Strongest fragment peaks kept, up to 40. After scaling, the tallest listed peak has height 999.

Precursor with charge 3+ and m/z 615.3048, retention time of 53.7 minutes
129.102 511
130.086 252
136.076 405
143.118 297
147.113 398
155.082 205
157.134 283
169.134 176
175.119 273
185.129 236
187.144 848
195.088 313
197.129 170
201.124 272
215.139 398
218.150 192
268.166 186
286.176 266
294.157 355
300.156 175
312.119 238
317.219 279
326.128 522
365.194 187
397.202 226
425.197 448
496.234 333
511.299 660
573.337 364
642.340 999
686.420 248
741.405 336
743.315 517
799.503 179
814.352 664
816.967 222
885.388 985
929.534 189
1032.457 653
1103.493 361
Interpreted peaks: y1 +K = 147.11, y2 +A = 218.15, y3 +V = 317.22, y5 +GH = 511.30, y6 +M = 642.34, y7 +V = 741.41, b3 +(pyro)-QAE = 312.12, b6 +FFH = 743.32, b7 +A = 814.35, b8 +A = 885.39, b9 +F = 1032.46, b10 +A = 1103.49, y1-H2O = 129.10, y1-NH3 = 130.09, y2-NH3 = 201.12, a2 = 155.08, int GH = 195.09, int GHV = 294.16, int MGH = 326.13, int GHVA = 365.19, int VMGH = 425.20
Peptide call: (pyro)-QAEFFHAAFAVMGHVAK
Confidence: confident, 99%
Modifications: cyclisation to pyroglutamate on the N-terminus
Chemical formula: C87H122N22O21S
Monoisotopic mass: 1842.8876 Da
Precursor mass error: +2.7 ppm
Bonds covered: 11 of 16
Species: Aliivibrio salmonicida
Stretches of unproven order: Q1-E3, F4-H6, G13-H14

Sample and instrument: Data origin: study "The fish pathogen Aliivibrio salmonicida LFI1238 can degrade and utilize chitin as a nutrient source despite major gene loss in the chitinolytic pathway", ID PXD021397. Organism(s): Aliivibrio salmonicida LFI1238. Protease used: trypsin. MS2 spectra: HCD, acquired on Q Exactive.